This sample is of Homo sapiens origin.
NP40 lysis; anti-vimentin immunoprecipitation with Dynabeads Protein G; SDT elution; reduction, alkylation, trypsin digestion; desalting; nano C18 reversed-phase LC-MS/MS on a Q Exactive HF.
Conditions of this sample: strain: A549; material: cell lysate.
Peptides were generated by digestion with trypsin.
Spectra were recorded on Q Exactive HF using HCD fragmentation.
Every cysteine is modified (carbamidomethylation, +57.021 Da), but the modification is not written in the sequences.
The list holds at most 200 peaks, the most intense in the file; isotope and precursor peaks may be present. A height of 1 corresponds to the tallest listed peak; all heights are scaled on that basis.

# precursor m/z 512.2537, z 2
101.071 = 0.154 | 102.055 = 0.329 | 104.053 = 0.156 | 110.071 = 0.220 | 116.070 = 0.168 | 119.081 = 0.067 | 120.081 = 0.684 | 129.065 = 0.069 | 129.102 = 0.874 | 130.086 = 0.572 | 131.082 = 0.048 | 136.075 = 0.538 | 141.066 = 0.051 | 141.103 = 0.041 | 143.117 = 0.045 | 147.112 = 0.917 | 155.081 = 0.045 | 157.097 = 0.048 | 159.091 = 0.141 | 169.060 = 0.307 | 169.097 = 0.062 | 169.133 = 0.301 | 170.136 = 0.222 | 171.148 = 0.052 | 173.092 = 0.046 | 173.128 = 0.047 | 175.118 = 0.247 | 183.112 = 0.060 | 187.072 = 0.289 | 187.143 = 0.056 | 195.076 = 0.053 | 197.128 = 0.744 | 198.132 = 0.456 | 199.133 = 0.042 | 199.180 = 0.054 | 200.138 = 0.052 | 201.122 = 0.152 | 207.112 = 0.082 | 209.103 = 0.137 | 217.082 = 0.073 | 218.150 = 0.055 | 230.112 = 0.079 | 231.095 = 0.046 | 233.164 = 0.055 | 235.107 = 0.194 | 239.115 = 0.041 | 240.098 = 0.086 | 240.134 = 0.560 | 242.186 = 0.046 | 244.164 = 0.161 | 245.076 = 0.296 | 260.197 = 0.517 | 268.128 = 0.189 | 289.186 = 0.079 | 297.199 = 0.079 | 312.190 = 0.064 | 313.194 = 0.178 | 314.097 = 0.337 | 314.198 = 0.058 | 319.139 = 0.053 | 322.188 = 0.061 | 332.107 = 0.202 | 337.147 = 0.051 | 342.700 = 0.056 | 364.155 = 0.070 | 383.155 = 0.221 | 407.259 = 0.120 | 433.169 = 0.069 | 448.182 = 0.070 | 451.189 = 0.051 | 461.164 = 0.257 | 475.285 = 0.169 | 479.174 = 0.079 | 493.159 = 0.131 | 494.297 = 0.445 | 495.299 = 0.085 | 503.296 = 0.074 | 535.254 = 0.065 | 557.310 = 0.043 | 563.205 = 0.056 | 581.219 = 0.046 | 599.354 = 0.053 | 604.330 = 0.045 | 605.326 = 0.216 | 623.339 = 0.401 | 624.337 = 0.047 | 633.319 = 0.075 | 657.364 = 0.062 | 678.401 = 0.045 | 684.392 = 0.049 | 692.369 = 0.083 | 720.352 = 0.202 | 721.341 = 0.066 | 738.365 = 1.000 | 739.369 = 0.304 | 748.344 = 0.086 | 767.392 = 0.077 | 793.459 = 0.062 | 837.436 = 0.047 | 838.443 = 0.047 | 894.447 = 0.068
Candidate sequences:
* EGVDESFIK (very strong)
Molecular formula: C45H70N10O17
Precursor error: +0.8 ppm
Share of listed intensity explained: 53%
Backbone bonds with an ion: 7 of 8
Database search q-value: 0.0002
Taxon: Homo sapiens
Stretches of unproven order: S6-F7
Peak labels:
102.055: a1
120.081: immonium F
129.102: y1-H2O
130.086: y1-NH3
147.112: y1
157.097: internal-GV
169.060: b2-H2O
187.072: b2
207.112: internal-SF-CO
217.082: internal-ES
235.107: internal-SF
242.186: y2-H2O
245.076: internal-DE
260.197: y2
268.128: b3-H2O
314.097: internal-DES-H2O
332.107: internal-DES
383.155: b4-H2O
479.174: internal-DESF
494.297: y4
495.299: y4 13C
605.326: y5-H2O
623.339: y5
624.337: y5 13C
720.352: y6-H2O
721.341: y6-NH3
738.365: y6
739.369: y6 13C
837.436: y7
838.443: y7 13C
894.447: y8